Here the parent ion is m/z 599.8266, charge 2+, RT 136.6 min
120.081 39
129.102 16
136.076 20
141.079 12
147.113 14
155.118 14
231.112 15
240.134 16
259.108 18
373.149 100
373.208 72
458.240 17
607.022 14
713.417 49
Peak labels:
373.15  b3
373.21  y3
713.42  y6
120.08  immonium F
259.11  b2
129.10  y1-18
231.11  a2
147.11  y1
Matches:
- (pyro)-QFNIIINPEK, 0.99
Mods: cyclisation to pyroglutamate on the N-terminus
Precursor mass error: -0.6 ppm
Intensity explained: 77%
Backbone bonds with an ion: 5 of 9
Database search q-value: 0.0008

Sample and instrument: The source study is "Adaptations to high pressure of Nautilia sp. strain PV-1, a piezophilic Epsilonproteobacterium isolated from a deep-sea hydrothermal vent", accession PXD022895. The sample was taken from Nautilia sp. PV-1. The study examines how hydrostatic pressure affects protein expression in a piezophilic, thermophilic, chemolithoautotrophic deep-sea vent bacterium. Cells were grown in a high-pressure continuous culture at high pressure (20 MPa) and low pressure, and in low-pressure batch culture, and compared by label-free spectral-counting proteomics with two biological and two technical replicates. Sample details: strain: PV-1; material: cells; genome: NZ_CP026530. The sample was digested using trypsin. Instrument = Q Exactive HF.